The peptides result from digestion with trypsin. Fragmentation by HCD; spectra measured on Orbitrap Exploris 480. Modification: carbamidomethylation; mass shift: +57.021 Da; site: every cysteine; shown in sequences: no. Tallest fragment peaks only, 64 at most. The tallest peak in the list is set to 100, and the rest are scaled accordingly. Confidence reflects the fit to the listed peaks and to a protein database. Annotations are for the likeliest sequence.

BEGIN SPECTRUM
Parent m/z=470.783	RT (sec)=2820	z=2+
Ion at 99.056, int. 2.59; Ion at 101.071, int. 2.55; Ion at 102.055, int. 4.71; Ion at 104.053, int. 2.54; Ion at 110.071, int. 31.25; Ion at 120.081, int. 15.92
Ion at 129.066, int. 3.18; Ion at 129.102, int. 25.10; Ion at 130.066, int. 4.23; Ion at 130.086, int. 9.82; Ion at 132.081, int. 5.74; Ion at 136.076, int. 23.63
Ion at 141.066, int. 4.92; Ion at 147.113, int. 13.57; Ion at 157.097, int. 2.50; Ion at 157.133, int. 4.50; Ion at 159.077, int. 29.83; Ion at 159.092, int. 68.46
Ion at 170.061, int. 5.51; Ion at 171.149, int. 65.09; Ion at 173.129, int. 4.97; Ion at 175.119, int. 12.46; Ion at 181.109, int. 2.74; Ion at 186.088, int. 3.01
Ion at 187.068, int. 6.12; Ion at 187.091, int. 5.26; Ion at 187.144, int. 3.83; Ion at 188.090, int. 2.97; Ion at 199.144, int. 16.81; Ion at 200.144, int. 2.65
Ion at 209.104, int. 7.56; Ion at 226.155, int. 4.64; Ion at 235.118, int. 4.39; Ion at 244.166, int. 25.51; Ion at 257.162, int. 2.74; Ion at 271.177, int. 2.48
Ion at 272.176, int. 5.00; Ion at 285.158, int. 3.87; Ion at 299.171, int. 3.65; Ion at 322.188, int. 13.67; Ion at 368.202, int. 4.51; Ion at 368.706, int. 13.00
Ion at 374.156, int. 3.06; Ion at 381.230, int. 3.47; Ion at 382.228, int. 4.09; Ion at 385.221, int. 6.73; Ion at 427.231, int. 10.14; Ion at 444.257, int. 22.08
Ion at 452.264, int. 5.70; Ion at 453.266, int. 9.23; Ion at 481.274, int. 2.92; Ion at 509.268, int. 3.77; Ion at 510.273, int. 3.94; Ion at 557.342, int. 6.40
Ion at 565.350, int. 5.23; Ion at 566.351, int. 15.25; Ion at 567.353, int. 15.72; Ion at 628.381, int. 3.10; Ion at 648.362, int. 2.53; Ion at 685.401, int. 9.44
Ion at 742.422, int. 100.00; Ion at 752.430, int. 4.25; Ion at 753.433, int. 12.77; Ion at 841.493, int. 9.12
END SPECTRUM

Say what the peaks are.
- y(1), 175.12
- y(4), 444.26
- y(5), 557.34
- y(6), 628.38
- y(7), 685.40
- y(8), 742.42
- y(9), 841.49
- b(2), 199.14
- y(4)-NH3, 427.23
- a(2), 171.15
- int. GGA, 186.09
- int. VGGA, 285.16
- int. GGAL, 299.17

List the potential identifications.
* VVGGALPATR (0.99)

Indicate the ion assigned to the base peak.
m/z 742.422 represents y(8), namely the last 8 residues (GGALPATR), charge 1+.